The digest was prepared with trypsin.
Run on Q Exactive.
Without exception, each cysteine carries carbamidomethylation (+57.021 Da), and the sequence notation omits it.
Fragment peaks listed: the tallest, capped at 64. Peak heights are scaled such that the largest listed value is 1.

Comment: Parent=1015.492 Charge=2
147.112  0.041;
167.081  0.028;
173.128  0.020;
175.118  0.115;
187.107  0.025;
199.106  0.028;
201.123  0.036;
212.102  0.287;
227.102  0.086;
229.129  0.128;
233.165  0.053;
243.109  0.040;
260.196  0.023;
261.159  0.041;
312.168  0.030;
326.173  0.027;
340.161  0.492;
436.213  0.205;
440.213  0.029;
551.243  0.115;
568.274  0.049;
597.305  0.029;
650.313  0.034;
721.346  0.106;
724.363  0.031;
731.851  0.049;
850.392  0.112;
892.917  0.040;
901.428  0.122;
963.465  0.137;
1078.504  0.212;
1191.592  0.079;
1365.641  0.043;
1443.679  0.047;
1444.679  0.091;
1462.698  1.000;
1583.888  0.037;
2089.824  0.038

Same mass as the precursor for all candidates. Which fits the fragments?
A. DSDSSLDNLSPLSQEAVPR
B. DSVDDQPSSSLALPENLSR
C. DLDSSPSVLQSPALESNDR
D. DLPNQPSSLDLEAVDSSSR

The answer is D. Series b and y, matched ions: 1 for A, 1 for B, 2 for C and 16 for D.

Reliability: 99%
Fragment ions: y14 at 1462.698, internal PNQ at 340.161, internal PN at 212.102, y10 at 1078.504, y4 at 436.213, y9 at 963.465, y17(2+) at 901.428, y5 at 551.243, y1 at 175.118, y8 at 850.392, y7 at 721.346, y14-H2O at 1444.679, y11 at 1191.592, y14(2+) at 731.851, b5 at 568.274, y13 at 1365.641, y17-NH3(2+) at 892.917, internal NQ at 243.109, a2 at 201.123, y6 at 650.313, b4 at 440.213, b3 at 326.173